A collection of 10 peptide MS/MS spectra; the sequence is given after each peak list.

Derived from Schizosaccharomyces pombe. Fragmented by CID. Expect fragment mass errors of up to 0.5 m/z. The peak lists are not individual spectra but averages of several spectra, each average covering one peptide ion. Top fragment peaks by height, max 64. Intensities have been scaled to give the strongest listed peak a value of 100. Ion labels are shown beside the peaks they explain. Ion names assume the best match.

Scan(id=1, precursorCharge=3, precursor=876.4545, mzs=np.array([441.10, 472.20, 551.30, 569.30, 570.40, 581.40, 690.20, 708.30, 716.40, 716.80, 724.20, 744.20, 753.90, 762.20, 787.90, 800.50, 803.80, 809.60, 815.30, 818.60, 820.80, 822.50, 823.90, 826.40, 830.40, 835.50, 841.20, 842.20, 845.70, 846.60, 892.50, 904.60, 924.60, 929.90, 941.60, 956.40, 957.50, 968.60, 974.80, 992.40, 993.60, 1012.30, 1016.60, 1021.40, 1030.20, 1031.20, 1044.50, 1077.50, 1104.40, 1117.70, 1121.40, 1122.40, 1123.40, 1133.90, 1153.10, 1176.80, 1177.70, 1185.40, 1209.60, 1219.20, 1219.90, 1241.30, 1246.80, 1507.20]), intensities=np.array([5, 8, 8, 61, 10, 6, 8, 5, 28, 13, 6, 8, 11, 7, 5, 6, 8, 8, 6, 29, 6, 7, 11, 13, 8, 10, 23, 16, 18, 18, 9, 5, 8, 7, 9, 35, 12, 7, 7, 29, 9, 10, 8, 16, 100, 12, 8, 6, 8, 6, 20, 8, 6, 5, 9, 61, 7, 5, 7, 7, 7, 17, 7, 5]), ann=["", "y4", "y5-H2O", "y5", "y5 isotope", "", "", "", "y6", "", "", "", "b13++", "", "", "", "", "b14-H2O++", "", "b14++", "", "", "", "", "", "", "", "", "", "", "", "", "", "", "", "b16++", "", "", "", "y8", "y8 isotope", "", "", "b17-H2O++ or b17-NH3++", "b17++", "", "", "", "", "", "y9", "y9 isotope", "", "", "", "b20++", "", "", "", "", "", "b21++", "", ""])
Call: LPILEKPQTEEEVEFEFPPVEK
Chance of being right: 0.90
Lower-ranked matches: -
PTMs: none
Calculated mass: 2626.3418 Da
Share of listed intensity explained: 53%
Bonds covered: 7 of 21

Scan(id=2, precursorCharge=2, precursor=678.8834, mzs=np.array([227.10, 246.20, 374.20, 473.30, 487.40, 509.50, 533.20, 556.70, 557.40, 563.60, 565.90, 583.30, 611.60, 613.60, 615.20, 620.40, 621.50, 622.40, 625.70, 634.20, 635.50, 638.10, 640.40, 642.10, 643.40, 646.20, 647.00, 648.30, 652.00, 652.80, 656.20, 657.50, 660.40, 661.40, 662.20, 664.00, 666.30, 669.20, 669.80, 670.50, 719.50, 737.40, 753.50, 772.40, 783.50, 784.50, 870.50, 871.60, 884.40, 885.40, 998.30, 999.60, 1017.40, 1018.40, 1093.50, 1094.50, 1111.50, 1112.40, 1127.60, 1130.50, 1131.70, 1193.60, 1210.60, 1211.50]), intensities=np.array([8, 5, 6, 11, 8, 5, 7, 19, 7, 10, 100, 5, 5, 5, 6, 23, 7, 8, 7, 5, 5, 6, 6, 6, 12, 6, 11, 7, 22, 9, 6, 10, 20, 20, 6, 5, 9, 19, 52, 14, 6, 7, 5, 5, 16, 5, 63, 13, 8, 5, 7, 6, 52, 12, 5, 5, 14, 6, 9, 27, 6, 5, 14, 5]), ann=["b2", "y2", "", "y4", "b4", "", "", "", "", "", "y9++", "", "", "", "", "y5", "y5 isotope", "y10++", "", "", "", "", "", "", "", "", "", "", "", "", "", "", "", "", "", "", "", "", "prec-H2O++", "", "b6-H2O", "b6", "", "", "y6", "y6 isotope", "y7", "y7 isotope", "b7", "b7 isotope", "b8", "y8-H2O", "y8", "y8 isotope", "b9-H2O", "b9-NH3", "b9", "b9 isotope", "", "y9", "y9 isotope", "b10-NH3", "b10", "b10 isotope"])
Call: LLIM(+15.99)SYFNIVK
Chance of being right: 0.99
Lower-ranked matches: -
PTMs: oxidation on M4
Calculated mass: 1355.7523 Da
Share of listed intensity explained: 63%
Bonds covered: 10 of 10

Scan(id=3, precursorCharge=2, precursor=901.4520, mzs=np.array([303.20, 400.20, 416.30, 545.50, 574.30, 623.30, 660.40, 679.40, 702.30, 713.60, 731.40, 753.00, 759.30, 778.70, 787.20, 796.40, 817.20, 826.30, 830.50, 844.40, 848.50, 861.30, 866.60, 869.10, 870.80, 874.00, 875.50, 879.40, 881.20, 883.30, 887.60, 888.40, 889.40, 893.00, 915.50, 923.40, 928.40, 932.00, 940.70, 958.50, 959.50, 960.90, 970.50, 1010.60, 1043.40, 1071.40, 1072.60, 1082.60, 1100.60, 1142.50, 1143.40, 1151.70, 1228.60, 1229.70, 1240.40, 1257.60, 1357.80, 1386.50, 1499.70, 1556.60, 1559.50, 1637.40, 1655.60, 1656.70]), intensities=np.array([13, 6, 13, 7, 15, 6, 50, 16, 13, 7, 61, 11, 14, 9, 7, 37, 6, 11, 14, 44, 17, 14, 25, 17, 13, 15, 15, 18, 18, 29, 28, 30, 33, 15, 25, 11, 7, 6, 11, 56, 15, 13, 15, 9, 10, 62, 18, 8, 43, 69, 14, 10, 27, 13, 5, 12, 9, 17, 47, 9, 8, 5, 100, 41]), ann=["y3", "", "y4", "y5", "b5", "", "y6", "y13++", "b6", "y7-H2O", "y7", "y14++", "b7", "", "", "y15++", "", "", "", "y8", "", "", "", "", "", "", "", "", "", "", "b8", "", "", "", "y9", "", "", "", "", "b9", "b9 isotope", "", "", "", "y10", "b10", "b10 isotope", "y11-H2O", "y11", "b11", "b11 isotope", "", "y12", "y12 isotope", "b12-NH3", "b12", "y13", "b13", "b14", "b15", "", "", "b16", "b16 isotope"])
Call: Q(-17.03)VSFEQGQALADELGVK
Chance of being right: 0.99
Lower-ranked matches: -
PTMs: cyclisation to pyroglutamate on Q1
Calculated mass: 1800.8894 Da
Share of listed intensity explained: 69%
Bonds covered: 15 of 16

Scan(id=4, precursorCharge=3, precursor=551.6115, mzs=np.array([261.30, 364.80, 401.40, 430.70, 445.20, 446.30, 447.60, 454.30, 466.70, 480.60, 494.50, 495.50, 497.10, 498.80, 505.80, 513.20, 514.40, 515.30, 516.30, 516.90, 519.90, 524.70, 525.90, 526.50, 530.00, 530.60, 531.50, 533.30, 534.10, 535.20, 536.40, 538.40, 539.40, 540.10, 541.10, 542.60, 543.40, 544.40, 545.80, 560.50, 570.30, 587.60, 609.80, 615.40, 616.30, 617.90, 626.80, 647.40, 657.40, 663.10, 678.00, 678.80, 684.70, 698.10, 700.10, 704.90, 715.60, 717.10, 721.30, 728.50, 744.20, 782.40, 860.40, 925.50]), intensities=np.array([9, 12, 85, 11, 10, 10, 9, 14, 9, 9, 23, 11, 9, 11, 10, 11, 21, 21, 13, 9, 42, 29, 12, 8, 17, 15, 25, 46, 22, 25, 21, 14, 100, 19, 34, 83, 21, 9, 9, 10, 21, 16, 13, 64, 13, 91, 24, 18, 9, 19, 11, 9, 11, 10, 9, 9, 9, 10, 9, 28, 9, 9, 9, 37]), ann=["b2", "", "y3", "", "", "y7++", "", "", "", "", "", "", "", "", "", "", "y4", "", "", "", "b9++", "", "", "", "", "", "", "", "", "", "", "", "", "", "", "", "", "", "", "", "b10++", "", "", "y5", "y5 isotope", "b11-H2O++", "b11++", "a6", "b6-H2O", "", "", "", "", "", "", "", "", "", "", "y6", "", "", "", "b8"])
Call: LM(+15.99)EAVDSYITLPER
Chance of being right: 0.99
Lower-ranked matches: -
PTMs: oxidation on M2
Calculated mass: 1651.8127 Da
Share of listed intensity explained: 35%
Bonds covered: 6 of 13

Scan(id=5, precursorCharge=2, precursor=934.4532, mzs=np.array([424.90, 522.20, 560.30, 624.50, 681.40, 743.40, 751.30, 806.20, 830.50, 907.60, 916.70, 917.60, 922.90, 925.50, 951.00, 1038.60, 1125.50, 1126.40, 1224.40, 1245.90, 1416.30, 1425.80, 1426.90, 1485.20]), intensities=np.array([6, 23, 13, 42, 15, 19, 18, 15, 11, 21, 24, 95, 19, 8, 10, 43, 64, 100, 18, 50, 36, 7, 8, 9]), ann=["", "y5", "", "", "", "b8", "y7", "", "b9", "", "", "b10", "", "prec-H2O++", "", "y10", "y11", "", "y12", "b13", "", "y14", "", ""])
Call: LAGNSSNVSSSLQTSSSNK
Chance of being right: 0.90
Lower-ranked matches: -
PTMs: none
Calculated mass: 1866.8919 Da
Share of listed intensity explained: 53%
Bonds covered: 8 of 18

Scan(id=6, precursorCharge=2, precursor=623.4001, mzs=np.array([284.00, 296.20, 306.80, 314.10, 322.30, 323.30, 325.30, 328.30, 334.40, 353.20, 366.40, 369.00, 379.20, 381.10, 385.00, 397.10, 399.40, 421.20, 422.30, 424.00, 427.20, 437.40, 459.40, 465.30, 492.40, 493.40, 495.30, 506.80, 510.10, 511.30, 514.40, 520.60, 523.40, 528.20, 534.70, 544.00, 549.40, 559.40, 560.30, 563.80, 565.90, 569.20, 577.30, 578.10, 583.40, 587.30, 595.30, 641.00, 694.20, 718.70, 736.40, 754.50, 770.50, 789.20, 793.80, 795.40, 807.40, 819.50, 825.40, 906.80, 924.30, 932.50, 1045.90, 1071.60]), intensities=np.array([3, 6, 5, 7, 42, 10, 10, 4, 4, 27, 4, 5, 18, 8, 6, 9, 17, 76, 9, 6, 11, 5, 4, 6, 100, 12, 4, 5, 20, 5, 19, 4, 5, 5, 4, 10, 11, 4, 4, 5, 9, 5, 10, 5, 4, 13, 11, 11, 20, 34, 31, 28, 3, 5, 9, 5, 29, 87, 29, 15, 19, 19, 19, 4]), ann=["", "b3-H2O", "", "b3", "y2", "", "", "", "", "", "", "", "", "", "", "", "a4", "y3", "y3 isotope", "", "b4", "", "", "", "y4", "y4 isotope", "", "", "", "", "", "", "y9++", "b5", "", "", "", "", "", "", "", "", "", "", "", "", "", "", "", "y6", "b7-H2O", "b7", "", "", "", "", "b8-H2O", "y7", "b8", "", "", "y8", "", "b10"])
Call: LSLLTLLAVFR
Chance of being right: 0.99
Lower-ranked matches: -
PTMs: none
Calculated mass: 1244.7856 Da
Share of listed intensity explained: 59%
Bonds covered: 8 of 10

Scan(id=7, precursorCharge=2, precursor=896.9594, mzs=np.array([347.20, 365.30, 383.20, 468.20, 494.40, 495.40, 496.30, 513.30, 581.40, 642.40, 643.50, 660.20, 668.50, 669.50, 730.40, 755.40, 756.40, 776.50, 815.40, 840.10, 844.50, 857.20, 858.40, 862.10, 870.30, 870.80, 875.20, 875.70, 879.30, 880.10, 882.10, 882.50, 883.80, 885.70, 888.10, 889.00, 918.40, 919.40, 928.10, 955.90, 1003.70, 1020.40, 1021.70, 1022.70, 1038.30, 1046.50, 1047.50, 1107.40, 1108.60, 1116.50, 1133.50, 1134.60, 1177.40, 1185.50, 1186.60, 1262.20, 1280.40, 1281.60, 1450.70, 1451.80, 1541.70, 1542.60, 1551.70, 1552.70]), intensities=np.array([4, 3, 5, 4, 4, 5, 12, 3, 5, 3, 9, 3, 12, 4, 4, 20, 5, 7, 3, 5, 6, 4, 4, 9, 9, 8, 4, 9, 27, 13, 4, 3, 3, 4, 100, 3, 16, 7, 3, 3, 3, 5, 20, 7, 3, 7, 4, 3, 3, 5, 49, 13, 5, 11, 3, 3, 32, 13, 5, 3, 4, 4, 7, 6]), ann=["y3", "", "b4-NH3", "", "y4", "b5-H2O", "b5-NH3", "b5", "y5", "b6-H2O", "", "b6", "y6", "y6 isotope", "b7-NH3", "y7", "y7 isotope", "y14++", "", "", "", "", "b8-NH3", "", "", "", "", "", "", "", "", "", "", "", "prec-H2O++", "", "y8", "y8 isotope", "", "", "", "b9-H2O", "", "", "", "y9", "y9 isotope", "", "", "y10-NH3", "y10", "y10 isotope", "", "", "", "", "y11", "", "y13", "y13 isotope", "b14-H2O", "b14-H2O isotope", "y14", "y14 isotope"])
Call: QLTGLFSQYSSSFLSK
Chance of being right: 0.99
Lower-ranked matches: -
PTMs: none
Calculated mass: 1791.9043 Da
Share of listed intensity explained: 64%
Bonds covered: 11 of 15

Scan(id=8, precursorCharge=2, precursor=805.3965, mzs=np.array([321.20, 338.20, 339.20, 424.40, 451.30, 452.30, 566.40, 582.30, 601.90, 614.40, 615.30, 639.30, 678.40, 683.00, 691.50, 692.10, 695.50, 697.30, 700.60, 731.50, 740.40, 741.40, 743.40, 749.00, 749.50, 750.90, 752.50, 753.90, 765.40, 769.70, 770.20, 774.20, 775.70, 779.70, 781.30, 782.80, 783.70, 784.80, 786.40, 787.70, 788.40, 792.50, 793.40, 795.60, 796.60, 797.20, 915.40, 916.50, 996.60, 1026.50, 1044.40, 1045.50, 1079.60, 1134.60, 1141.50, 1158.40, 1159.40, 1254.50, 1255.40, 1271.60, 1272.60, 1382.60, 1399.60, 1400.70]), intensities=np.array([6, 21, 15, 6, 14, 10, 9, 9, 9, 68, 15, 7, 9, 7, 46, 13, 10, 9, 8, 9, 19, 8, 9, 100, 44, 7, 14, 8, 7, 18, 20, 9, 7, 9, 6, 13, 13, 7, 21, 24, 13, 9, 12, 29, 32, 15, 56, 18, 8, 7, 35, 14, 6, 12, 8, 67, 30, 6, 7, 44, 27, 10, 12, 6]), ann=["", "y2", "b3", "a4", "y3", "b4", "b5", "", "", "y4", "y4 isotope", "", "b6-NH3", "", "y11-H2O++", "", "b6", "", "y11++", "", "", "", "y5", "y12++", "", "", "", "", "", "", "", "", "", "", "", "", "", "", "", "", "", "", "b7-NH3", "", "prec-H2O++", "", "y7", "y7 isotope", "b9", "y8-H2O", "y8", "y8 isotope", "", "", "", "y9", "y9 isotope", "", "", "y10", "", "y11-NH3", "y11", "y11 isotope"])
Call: LPQLNEDGEYIYR
Chance of being right: 0.99
Lower-ranked matches: -
PTMs: none
Calculated mass: 1608.7784 Da
Share of listed intensity explained: 60%
Bonds covered: 10 of 12

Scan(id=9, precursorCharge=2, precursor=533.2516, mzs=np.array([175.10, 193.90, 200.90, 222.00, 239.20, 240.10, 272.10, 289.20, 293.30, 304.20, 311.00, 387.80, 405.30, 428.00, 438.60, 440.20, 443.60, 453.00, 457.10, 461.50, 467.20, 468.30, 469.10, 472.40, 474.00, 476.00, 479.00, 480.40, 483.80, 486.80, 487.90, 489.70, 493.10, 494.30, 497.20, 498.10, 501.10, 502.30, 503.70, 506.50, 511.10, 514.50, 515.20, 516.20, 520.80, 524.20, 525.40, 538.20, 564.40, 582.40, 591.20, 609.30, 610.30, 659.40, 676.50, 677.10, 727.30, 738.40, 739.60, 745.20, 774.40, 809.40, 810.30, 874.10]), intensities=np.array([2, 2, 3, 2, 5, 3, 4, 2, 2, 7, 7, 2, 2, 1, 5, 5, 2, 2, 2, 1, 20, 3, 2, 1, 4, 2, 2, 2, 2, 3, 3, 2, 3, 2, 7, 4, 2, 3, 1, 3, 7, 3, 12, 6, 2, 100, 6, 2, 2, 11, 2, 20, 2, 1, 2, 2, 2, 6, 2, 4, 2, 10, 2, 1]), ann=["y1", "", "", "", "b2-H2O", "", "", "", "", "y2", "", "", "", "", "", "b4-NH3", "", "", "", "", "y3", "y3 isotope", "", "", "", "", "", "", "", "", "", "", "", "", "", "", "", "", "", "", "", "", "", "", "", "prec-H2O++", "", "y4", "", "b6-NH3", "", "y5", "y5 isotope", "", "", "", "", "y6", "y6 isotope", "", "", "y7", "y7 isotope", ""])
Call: QQAEAAYER
Chance of being right: 0.99
Lower-ranked matches: -
PTMs: none
Calculated mass: 1064.4887 Da
Share of listed intensity explained: 58%
Bonds covered: 7 of 8

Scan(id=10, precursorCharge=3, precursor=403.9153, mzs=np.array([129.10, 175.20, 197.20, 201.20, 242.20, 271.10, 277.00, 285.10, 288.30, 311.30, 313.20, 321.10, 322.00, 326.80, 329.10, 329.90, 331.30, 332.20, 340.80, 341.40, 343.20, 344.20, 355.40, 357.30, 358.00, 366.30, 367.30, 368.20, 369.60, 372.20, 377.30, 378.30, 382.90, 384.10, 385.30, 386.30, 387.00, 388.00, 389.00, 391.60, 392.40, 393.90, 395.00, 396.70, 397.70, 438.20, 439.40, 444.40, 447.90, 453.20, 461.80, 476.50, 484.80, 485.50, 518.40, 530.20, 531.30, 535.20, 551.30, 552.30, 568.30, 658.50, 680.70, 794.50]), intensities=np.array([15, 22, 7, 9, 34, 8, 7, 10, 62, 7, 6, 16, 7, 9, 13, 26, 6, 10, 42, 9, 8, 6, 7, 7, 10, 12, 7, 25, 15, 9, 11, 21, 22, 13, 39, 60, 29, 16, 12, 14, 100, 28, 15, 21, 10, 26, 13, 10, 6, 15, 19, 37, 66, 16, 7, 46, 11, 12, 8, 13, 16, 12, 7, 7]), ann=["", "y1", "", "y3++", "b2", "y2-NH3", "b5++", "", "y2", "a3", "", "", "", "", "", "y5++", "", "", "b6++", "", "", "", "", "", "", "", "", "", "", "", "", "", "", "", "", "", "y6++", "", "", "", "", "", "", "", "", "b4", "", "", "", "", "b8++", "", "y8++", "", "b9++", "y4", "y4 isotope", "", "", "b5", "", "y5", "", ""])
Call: KLPVNQEILR
Chance of being right: 0.99
Lower-ranked matches: -
PTMs: none
Calculated mass: 1208.7241 Da
Share of listed intensity explained: 38%
Bonds covered: 7 of 9